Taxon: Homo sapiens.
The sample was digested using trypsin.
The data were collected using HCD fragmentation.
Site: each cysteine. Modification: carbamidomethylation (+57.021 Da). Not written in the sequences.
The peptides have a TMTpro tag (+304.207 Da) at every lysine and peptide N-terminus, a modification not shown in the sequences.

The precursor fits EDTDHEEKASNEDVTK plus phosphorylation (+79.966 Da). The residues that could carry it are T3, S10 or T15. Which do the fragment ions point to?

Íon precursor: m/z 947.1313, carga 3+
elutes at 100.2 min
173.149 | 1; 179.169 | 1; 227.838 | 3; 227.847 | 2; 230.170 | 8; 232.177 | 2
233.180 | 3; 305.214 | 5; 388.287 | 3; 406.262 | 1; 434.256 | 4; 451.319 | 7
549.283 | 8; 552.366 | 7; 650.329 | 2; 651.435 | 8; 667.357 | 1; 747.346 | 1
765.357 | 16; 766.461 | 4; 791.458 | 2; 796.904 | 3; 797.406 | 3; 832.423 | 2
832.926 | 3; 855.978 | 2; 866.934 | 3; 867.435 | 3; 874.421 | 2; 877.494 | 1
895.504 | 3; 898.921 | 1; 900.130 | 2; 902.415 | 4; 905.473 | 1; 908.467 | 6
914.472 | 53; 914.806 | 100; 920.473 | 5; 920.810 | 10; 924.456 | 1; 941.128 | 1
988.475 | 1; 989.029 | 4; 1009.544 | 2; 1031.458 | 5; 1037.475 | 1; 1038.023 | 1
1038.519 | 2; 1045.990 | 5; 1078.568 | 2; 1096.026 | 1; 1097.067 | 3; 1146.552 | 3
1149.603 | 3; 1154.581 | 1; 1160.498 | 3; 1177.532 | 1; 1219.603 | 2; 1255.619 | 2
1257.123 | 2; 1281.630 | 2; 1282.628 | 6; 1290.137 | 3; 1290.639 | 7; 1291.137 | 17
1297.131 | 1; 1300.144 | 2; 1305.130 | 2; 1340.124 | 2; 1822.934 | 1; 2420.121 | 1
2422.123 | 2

The peptide is EDTDHEEKAS(ph)NEDVTK, with the modification on S10. A modification at S10 accounts for y2 at 552.366, y3 at 651.435 and y4 at 766.461, whereas one at T15 does not. Fits S10, not T3: b4 at 765.357, b5 at 902.415 and b6 at 1031.458.

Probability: 0.99
Matched peaks:
- cleaved tag, 305.214
- a1, 406.262
- b1, 434.256
- y1, 451.319
- b2, 549.283
- y2, 552.366
- b3, 650.329
- y3, 651.435
- b4-H2O, 747.346
- b4, 765.357
- y4, 766.461
- y9-H3PO4²⁺, 791.458
- b8²⁺, 796.904
- b8²⁺+i, 797.406
- b9²⁺, 832.423
- b9²⁺+i, 832.926
- y10-H3PO4²⁺, 855.978
- b10-H3PO4²⁺, 866.934
- b10-H3PO4²⁺+i, 867.435
- a5, 874.421
- y5-H2O, 877.494
- y5, 895.504
- b5, 902.415
- p-H3PO4³⁺, 914.472
- p-H3PO4³⁺+i, 914.806
- p-H2O³⁺, 941.128
- b12-H3PO4²⁺, 988.475
- y12-H3PO4²⁺, 989.029
- y6, 1009.544
- b6, 1031.458
- y12²⁺, 1038.023
- y12²⁺+i, 1038.519
- b13-H3PO4²⁺, 1045.990
- y7-H3PO4, 1078.568
- y14-H3PO4²⁺, 1097.067
- y8-H3PO4, 1149.603
- y15-H3PO4²⁺, 1154.581
- b7, 1160.498